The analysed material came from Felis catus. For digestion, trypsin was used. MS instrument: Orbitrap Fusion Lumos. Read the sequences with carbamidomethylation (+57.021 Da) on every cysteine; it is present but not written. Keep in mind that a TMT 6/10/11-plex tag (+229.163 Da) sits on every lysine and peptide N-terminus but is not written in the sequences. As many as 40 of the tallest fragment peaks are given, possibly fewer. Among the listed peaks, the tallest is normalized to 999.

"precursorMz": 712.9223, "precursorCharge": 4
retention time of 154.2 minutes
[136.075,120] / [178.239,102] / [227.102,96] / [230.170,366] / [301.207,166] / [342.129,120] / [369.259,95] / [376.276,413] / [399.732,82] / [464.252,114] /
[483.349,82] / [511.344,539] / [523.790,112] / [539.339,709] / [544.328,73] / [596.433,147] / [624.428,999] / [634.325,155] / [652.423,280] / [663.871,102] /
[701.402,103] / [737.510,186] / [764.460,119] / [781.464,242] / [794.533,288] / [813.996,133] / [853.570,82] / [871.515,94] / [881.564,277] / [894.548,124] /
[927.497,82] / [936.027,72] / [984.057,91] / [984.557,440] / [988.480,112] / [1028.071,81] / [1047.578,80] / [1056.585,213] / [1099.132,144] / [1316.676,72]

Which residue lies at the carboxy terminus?
K, lysine.

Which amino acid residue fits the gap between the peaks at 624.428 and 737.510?
Taking the difference yields 113.082, in agreement with leucine or isoleucine (L/I), residue mass 113.084.

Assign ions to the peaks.
y_1 +K: 376.276
y_2 +Y: 539.339
y_3 +I: 652.423
y_4 +E: 781.464
y_5 +L: 894.548
y_8^2 +KEF: 764.460
y_9^2 +V: 813.996
y_10^2 +D: 871.515
y_11^2 +E: 936.027
y_12^2 +P: 984.557
y_13^2 +S: 1028.071
y_14^2 +G: 1056.585
b_1 +A: 301.207
b_3 +PI: 511.344
b_4 +I: 624.428
b_5 +L: 737.510
b_6 +G: 794.533
b_7 +S: 881.564
b_16^2: 1099.132
y_14-H2O^2: 1047.578
a_3: 483.349
a_4: 596.433
a_7: 853.570
int(PE): 227.102
int(PED): 342.129
int(EDVK): 701.402
int(PEDVKE): 927.497
immonium Y: 136.075
cleaved tag: 230.170

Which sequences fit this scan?
#1 APIILGSPEDVKEFLEIYK [99%]